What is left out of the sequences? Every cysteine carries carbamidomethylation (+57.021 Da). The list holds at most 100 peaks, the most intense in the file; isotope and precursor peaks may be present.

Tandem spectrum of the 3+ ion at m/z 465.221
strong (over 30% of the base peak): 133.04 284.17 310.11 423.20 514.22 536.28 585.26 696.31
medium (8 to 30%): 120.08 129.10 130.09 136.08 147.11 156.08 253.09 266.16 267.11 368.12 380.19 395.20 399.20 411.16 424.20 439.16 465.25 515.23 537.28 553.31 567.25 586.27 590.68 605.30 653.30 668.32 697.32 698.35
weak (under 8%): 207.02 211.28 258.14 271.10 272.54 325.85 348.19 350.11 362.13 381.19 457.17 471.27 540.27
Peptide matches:
* [Carbamyl]-EHILCLADDHK [fairly high, 90%]
PTMs: carbamylation on the N-terminus; Calculated monoisotopic mass: 1392.6456 Da; Cleavages seen: 9 of 10; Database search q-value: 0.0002; Protein match: Calsyntenin-1 (LOC113495942, A0A7E5VQW4); Residues: 388-398; Protein's organism: Trichoplusia ni
What each peak is: 423.20 is b3; 585.26 is y5; 133.04 is immonium C(cam); 536.28 is b4; 284.17 is y2; 310.11 is b2; 696.31 is b5; 514.22 is y4; 698.35 is y6; 266.16 is y2-H2O; 586.27 is y5 isotope; 147.11 is y1; 537.28 is b4 isotope; 395.20 is a3; 668.32 is a5; 129.10 is y1-H2O; 368.12 is int DDH; 399.20 is y3; 253.09 is int DH; 130.09 is y1-NH3; 567.25 is y5-H2O; 697.32 is b5 isotope; 424.20 is b3 isotope; 439.16 is int ADDH; 515.23 is y4 isotope; 381.19 is y3-H2O

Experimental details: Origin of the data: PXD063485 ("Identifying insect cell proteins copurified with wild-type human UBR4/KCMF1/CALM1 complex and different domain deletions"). Sample organism: Trichoplusia ni. Sample conditions: strain: High Five cells; material: purified recombinant human UBR4/KCMF1/CALM1 complex with copurified insect proteins; extract: HisTrap affinity and size-exclusion purification. The protease here was trypsin. These are HCD spectra acquired on Orbitrap Exploris 480.